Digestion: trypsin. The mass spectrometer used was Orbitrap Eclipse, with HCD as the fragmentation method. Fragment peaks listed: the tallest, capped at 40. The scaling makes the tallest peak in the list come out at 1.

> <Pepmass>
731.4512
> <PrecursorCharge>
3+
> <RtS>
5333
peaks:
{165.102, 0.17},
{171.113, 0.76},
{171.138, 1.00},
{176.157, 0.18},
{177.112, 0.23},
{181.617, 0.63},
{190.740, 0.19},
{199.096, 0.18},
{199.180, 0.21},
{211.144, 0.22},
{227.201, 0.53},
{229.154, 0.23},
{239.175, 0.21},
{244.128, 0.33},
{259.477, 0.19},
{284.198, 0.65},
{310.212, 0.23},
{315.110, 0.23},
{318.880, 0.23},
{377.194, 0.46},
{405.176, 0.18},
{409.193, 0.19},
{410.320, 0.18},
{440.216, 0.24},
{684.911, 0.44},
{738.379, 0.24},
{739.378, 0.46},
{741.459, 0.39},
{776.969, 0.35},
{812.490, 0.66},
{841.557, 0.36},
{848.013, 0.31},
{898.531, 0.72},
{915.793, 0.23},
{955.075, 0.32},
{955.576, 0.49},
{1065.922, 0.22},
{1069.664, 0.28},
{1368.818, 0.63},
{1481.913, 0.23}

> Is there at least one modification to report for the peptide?
No.

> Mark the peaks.
841.557 (y(7)) | 1069.664 (y(9)) | 1368.818 (y(12)) | 684.911 (y(12)++) | 1481.913 (y(13)) | 741.459 (y(13)++) | 776.969 (y(14)++) | 812.490 (y(15)++) | 848.013 (y(16)++) | 898.531 (y(17)++) | 955.075 (y(18)++) | 171.113 (b(2)) | 284.198 (b(3)) | 229.154 (y(2)-NH3) | 244.128 (int. TAA) | 955.576 (y(18)++ M+1)

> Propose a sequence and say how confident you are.
AVLLTAAALGLELDLRLVNVK [99%]

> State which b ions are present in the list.
b2 and b3.

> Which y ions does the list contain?
y7, y9, y12, y13, y14, y15, y16, y17 and y18.

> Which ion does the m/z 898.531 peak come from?
m/z 898.531 = y(17)++; the last 17 residues (TAAALGLELDLRLVNVK), charge 2+.